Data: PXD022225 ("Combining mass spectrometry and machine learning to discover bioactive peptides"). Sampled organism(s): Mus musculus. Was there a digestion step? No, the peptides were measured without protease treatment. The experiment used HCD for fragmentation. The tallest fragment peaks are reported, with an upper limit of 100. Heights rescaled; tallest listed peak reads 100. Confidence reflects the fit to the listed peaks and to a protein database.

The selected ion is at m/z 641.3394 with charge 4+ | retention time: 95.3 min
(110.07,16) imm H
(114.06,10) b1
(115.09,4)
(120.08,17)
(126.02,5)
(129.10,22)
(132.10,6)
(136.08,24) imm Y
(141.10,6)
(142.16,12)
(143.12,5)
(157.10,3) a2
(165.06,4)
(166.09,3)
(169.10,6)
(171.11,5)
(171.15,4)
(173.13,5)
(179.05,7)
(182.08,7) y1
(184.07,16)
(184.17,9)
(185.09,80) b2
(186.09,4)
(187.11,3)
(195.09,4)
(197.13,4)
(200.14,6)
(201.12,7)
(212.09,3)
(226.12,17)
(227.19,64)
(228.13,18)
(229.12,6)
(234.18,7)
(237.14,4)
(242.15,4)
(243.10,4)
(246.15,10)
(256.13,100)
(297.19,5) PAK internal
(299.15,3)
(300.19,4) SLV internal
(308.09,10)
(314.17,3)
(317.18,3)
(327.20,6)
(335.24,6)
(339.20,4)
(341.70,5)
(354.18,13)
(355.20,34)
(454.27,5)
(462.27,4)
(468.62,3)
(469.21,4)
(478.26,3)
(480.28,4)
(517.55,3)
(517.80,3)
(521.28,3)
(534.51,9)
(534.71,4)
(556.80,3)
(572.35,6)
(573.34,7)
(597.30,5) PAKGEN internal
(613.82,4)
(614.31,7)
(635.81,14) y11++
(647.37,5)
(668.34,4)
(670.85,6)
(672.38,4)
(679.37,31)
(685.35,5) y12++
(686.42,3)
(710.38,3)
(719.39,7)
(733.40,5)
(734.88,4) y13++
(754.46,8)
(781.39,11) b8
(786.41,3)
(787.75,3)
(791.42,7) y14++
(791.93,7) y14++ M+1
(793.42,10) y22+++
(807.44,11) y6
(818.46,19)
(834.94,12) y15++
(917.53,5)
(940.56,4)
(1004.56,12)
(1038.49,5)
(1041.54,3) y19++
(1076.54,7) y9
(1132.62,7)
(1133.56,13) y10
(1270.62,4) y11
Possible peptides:
* [Acetyl]-AAPAKGENLSLVVHGPGDIRLENY	almost certain
Modifications: acetylation on the N-terminus
Formula: C113H180N32O36
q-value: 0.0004
From protein: Sorbitol dehydrogenase (Sord, Q64442)
Position in protein: 2-25
Residues the ladder does not order: P3-K5, G6-N8, P16-D18, I19-N23